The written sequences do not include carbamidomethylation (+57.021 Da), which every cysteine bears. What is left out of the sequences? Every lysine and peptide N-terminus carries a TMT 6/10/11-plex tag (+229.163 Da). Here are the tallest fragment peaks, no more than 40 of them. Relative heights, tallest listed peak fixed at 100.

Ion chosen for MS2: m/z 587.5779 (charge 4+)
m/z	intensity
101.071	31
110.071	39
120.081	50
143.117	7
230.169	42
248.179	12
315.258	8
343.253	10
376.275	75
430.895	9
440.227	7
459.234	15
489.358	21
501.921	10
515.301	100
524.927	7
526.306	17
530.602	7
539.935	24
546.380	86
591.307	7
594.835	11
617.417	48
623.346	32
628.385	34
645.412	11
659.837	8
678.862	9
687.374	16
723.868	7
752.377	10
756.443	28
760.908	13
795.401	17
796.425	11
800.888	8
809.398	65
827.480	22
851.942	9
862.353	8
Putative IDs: unidentified
Neutral mass: 2346.282 Da

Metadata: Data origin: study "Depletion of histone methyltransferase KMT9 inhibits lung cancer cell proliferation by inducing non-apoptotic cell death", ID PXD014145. Taxon: Homo sapiens. Conditions of this sample: strain: A549; material: cells; time: 3 days after transfection; medium: DMEM with 10% fetal calf serum; mixed conditions: siControl and siKMT9alpha knock-down, 4 replicates each. Proteolysis was carried out with trypsin. Fragmentation was carried out by HCD, with Q Exactive as the instrument.